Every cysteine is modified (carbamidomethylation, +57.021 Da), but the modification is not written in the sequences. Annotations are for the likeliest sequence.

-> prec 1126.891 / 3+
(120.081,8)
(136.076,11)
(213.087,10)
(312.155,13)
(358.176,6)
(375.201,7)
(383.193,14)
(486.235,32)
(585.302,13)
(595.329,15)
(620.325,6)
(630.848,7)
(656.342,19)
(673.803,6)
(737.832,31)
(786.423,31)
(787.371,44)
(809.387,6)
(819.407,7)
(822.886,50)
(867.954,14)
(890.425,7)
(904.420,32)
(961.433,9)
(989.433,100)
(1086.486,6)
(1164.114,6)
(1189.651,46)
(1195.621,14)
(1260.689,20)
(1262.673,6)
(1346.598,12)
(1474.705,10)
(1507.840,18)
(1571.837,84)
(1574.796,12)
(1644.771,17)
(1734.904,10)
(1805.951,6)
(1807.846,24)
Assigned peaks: 620.325 (y6+), 1189.651 (y11+), 595.329 (y11++), 1260.689 (y12+ +A), 630.848 (y12++), 1571.837 (y15+ +PDV), 786.423 (y15++), 1734.904 (y16+ +Y), 867.954 (y16++), 1805.951 (y17+ +A), 1195.621 (y22++), 989.433 (b9+), 1086.486 (b10+ +P), 1346.598 (b12+ +PY), 673.803 (b12++), 737.832 (b13++ +Q), 787.371 (b14++ +V), 1644.771 (b15+ +A), 822.886 (b15++), 1807.846 (b16+ +Y), 904.420 (b16++), 1507.840 (y15-CH4SO+), 961.433 (a9+), 213.087 (internal PD), 312.155 (internal PDV), 358.176 (internal PPY), 383.193 (internal PDVA), 486.235 (internal PPYQ), 585.302 (internal PPYQV), 656.342 (internal PPYQVA), 120.081 (Imm-F), 136.076 (Imm-Y)
Best candidate: RPEEGESGFPPYQVAYPDVAPVM[Oxidation]LLSEASVK (very likely, 90%)
PTMs: oxidation on M23
Molecular formula: C152H232N36O49S
Theoretical neutral mass: 3377.6490 Da
Bond coverage: 10 of 30
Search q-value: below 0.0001
Observed mass: 3377.651 Da

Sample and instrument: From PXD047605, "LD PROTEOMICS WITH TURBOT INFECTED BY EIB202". Derived from Scophthalmus maximus. Experimental condition: material: liver lipid droplets; time: 48 hours post-injection; treatment: PBS injection (control). Proteins were cut into peptides with trypsin. Instrument: Q Exactive HF, HCD.